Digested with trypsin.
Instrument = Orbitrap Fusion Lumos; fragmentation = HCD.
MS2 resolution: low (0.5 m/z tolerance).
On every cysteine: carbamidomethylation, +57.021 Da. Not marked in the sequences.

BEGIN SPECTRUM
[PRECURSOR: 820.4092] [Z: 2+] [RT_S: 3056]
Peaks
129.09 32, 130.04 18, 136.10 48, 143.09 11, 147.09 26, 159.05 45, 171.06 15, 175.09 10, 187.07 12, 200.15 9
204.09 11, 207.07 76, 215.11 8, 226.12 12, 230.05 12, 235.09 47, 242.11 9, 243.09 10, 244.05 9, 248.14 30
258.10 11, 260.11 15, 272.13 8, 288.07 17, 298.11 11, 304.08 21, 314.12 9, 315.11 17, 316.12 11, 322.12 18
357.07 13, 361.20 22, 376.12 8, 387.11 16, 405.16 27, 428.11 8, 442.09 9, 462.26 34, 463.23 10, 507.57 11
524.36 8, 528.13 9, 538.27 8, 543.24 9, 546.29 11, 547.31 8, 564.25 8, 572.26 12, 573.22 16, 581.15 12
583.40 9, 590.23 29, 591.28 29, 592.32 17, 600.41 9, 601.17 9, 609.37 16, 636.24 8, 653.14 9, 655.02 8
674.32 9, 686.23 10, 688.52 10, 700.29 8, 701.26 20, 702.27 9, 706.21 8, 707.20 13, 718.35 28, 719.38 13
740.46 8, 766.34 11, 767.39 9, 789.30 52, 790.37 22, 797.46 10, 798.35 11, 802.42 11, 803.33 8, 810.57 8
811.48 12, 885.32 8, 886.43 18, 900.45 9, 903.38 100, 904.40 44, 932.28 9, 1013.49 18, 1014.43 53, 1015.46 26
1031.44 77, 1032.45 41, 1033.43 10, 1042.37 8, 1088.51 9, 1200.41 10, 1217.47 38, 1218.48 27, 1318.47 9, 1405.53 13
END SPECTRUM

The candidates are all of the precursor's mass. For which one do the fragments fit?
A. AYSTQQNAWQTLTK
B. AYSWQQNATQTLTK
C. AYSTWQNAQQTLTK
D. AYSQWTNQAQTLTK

C, namely AYSTWQNAQQTLTK. Matching b and y ions: 11 for A, 10 for B, 15 for C and 12 for D.

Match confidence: 99%
Peak annotations:
903.38	y8
1031.44	y9
207.07	a2
1014.43	y9-NH3
789.30	y7
136.10	immonium Y
235.09	b2
159.05	immonium W
904.40	y8 13C
1032.45	y9 13C
1217.47	y10
462.26	y4
129.09	y1-H2O
248.14	y2
591.28	b5-H2O
590.23	y5
718.35	y6
1218.48	y10 13C
405.16	b4-H2O
1015.46	y9-NH3 13C
147.09	y1
361.20	y3
790.37	y7 13C
304.08	b3-H2O
1013.49	y9-H2O
322.12	b3
886.43	y8-NH3
609.37	y10^2+ or b5
573.22	y5-NH3
719.38	y6 13C
1405.53	y12
230.05	y2-H2O
811.48	parent-H2O^2+
572.26	y5-H2O
581.15	a5
463.23	y4 13C
1318.47	y11